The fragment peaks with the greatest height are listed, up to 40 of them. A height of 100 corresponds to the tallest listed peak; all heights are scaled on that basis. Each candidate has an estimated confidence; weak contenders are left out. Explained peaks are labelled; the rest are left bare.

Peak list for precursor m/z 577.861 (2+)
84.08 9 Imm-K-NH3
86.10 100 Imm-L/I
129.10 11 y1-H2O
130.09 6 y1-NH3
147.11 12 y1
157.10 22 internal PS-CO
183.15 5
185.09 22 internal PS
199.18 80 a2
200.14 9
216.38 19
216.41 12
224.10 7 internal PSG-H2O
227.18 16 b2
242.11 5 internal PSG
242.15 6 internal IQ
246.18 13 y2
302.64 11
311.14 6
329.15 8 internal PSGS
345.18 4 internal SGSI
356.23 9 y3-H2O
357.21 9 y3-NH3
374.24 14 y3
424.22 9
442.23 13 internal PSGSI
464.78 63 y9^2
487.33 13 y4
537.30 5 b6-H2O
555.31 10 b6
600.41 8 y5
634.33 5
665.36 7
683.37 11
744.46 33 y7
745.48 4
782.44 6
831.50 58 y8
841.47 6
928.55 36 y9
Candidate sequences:
1. IIPSGSIIQVK, firm
Modifications: none | Elemental formula: C53H95N13O15 | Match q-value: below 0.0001 | From protein: Inorganic pyrophosphatase (EmuJ_000487400, A0A068Y611) | Position in protein: 129-139 | Taxon: Echinococcus multilocularis | Order taken from the database: G5-S6

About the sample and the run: The sample was sourced from Echinococcus multilocularis. Vesicle tissue lysed in 8 M urea, reduced, alkylated, short SDS-PAGE, lane cut into five slices, in-gel trypsin digestion; nanoLC C18 40-min gradient on Q Exactive, data-dependent top-10 label-free acquisition. Proteins were cut into peptides with trypsin. Fragmentation used: HCD.